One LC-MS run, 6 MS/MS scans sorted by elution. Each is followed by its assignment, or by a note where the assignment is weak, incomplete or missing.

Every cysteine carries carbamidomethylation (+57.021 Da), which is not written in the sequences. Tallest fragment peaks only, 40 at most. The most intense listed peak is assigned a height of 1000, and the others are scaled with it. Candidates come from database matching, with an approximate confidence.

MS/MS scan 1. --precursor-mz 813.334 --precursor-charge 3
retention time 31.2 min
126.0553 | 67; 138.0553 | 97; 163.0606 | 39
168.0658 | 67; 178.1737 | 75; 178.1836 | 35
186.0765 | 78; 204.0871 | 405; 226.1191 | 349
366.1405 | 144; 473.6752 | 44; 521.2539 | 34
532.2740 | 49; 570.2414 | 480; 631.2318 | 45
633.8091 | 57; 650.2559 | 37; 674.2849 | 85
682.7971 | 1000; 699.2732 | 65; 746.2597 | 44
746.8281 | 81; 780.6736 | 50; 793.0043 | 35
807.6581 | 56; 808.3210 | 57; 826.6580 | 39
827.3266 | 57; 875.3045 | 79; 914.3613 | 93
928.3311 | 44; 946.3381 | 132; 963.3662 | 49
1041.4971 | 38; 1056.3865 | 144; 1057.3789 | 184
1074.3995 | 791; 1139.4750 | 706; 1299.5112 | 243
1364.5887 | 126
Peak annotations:
532.27: y5
699.27: y6 +S(ph)
827.33: y7 +Q
914.36: y8 +S
1139.48: y10 +PQ
570.24: y10(2+)
1364.59: y12 +PQ
682.80: y12(2+)
746.83: y13(2+) +Q
631.23: b7
746.26: b8 +D
875.30: b9 +E
946.34: b10 +A
1074.40: b11 +Q
1299.51: b13 +PQ
1041.50: y10-H3PO4
521.25: y10-H3PO4(2+)
633.81: y12-H3PO4(2+)
674.28: y12-NH3(2+)
928.33: b10-H2O
1056.39: b11-H2O
1057.38: b11-NH3
780.67: p-H3PO4(3+)
807.66: p-NH3(3+)
226.12: int QP
Plausible peptides:
#1 DGGGENTDEAQPQPQSQS(ph)PSSNK - high, 85%
#2 another sequence or form - very low, 15%
Backbone bonds with an ion: 10 of 22
Protein match: Serine/threonine-protein phosphatase 2A 56 kDa regulatory subunit (Ppp2r5d, Q7TNL5)
Organism: Mus musculus
Measured neutral mass: 2436.980 Da

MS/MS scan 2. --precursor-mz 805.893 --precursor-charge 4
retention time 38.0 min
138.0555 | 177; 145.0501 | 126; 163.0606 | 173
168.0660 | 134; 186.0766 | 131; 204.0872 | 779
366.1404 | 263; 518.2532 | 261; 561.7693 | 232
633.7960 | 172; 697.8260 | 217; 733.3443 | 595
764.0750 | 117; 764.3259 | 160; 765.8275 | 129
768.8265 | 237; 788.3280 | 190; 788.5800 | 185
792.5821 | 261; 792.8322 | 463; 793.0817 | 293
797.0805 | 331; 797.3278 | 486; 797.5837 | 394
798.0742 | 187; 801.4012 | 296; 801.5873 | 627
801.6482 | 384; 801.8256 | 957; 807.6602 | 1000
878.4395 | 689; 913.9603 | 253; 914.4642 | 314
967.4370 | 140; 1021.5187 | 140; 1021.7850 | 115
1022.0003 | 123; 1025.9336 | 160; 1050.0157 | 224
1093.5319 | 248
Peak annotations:
878.44: y17(2+)
913.96: y18(2+) +A
1050.02: y21(2+) +GSQ
1093.53: y22(2+) +S
518.25: b9(2+)
561.77: b10(2+) +S
633.80: b12(2+) +GS
697.83: b13(2+) +Q
733.34: b14(2+) +A
914.46: y18(2+) 13C
Plausible peptides:
#1 REHANIDAQSGSQAPNPSTTISPGKS(ph)PPPAK - very low, 20%
#2 REHANIDAQSGSQAPNPSTTIS(ph)PGKSPPPAK - very low, 10%
#3 another sequence or form - moderate, 70%
These differ only in where the modification sits.
Measured neutral mass: 3219.543 Da

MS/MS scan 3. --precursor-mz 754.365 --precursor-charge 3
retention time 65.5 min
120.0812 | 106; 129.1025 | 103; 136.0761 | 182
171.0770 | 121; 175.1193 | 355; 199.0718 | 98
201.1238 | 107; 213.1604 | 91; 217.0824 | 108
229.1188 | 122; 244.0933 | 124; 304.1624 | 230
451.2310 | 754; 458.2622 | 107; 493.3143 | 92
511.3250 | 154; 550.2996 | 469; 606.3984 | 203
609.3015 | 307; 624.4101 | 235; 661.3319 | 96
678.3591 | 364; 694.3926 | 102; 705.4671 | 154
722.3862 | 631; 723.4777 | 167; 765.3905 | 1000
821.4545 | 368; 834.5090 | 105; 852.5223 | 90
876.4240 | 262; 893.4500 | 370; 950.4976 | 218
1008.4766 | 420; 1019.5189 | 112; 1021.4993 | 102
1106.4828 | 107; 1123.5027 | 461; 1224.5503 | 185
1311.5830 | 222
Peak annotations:
175.12: y1 +R
304.16: y2 +E
451.23: y3 +F
550.30: y4 +V
678.36: y5 +Q
765.39: y6 +S
893.45: y7 +Q
1008.48: y8 +D
1123.50: y9 +D
1224.55: y10 +T
1311.58: y11 +S
876.42: y15(2+)
609.30: b5
722.39: b6 +I
821.45: b7 +V
950.50: b8 +E
661.33: y5-NH3
1106.48: y9-NH3
511.33: b5-H3PO4
624.41: b6-H3PO4
723.48: b7-H3PO4
852.52: b8-H3PO4
1019.52: b9-H2O
694.39: a6
199.07: int ES-H2O
201.12: int VE-CO
213.16: int LV
217.08: int ES
229.12: int VE
244.09: int DQ
120.08: immonium F
Plausible peptides:
#1 KTS(ph)LVIVESTDDQSQVFER - low, 50%
#2 KT(ph)SLVIVESTDDQSQVFER - low, 50%
These differ only in where the modification sits.
Protein match: Ankyrin-2 (Ank2, Q8C8R3)
Organism: Mus musculus
Measured neutral mass: 2260.073 Da

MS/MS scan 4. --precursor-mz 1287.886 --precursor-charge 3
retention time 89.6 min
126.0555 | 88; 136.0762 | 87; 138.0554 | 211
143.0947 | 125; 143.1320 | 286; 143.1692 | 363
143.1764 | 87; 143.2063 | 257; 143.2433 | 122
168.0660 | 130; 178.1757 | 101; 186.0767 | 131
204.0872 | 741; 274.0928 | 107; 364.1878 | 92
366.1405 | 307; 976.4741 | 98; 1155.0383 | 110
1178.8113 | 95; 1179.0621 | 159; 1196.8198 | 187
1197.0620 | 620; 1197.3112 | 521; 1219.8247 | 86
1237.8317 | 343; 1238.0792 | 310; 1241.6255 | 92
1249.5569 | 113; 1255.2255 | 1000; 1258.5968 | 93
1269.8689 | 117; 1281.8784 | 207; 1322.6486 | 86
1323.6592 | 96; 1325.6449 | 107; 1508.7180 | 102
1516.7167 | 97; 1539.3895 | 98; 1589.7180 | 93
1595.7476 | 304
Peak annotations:
1325.64: y10
1589.72: y25(2+)
1255.23: p-H3PO4(3+)
1281.88: p-H2O(3+)
Plausible peptides:
#1 S(ph)AKDSDDEEEVVHVDRDHFMDEFFEQVEEIR - very low, 30%
#2 another sequence or form - moderate, 70%
Measured neutral mass: 3860.636 Da

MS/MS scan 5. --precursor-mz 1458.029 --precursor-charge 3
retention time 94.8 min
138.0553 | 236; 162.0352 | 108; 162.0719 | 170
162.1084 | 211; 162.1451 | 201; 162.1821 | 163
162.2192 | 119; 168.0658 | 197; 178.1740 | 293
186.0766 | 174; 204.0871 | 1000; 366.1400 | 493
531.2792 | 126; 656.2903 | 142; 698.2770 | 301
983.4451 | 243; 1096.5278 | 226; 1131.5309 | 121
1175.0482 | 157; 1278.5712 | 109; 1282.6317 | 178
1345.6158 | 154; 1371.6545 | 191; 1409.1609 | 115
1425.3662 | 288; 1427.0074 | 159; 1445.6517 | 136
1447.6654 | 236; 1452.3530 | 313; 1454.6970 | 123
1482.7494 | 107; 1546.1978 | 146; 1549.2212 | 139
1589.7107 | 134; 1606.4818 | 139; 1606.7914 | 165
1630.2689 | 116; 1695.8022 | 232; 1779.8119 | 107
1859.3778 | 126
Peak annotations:
531.28: y5
698.28: y6 +S(ph)
983.45: y9 +SVV
1096.53: y10 +L
1282.63: y12 +SV
1482.75: y14 +SL
656.29: b6
1131.53: b20(2+)
1175.05: b21(2+) +S
1345.62: b24(2+) +PED
1445.65: b26(2+) +AE
1425.37: p-H3PO4(3+)
1452.35: p-NH3(3+)
Plausible peptides:
#1 TQEPAEPQKDELLGFTDQSFSPEDAESLSVLSVVS(ph)PDTAK - high, 90%
Backbone bonds with an ion: 10 of 39
Protein match: Microtubule-associated protein 1A (Map1a, Q9QYR6)
Organism: Mus musculus
Measured neutral mass: 4371.065 Da

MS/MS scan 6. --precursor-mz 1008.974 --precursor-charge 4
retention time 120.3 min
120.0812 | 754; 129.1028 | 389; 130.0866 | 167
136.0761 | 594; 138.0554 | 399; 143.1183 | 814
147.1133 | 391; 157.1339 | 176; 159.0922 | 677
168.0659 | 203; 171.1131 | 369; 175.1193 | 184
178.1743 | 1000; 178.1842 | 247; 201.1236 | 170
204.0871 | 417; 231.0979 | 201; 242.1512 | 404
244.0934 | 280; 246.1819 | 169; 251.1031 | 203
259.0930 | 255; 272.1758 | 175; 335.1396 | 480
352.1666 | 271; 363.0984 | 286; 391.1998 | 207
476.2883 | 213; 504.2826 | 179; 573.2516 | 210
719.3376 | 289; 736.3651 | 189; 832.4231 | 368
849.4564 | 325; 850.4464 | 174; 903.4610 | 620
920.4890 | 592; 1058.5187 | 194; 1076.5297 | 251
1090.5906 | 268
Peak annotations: nothing assigned
Plausible peptides: unknown
Measured neutral mass: 4031.867 Da

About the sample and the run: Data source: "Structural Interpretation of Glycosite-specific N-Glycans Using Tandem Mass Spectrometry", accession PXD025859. Experimental condition: organism: Mus musculus; material: brain; treatment: untreated; extract: MAX glycopeptide enrichment. Proteolysis: trypsin. The spectra come from Orbitrap Fusion Lumos, and fragmentation was by HCD.